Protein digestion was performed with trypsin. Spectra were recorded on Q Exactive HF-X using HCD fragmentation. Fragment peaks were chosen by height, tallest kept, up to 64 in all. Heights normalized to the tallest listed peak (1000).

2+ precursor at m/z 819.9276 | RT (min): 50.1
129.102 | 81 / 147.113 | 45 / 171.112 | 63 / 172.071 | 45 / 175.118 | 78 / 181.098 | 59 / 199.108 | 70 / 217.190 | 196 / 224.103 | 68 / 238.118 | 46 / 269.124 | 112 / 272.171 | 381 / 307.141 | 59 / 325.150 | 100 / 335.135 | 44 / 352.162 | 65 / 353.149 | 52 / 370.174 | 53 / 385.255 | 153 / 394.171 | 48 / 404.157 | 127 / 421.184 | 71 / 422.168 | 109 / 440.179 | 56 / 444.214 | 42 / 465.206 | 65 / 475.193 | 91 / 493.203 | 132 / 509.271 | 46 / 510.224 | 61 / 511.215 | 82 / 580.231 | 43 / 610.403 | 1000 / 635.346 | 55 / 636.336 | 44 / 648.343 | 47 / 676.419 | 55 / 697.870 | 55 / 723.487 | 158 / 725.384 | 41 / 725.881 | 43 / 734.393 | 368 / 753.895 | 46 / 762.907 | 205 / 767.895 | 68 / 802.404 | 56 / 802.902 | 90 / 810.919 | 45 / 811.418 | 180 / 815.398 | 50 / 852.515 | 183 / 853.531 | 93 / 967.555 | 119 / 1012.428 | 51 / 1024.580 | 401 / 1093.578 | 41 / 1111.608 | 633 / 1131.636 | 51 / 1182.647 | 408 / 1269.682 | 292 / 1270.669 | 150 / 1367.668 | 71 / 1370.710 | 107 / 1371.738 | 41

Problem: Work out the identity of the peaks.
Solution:
- y1 +R, 175.12
- y2 +P, 272.17
- y3 +L, 385.26
- y5 +PK, 610.40
- y6 +I, 723.49
- y8 +DE, 967.56
- y9 +G, 1024.58
- y10 +S, 1111.61
- y11 +A, 1182.65
- y12 +S, 1269.68
- y12^2, 635.35
- y14^2 +PT, 734.39
- y15^2 +G, 762.91
- b2 +NG, 172.07
- b3 +P, 269.12
- b4 +T, 370.17
- b14, 1367.67
- y14-H2O^2, 725.38
- y14-NH3^2, 725.88
- y15-H2O^2, 753.90
- b4-H2O, 352.16
- b4-NH3, 353.15
- b5-NH3, 440.18
- b6-NH3, 511.22
- b11-NH3, 1012.43
- prec-H2O^2, 810.92
- prec-NH3^2, 811.42
- int(PT-CO), 171.11
- int(PT-H2O), 181.10
- int(PT), 199.11

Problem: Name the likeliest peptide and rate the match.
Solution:
  NGPTSASGDEIPKLPR: 99%

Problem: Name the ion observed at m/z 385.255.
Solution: The identity of the m/z 385.255 peak is y3: the last 3 residues (LPR), charge 1+.

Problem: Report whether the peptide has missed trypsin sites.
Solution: The number of missed sites is 1: after K13.

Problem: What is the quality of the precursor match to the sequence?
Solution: The m/z calculates to 819.9259, so the error is +2.0 ppm.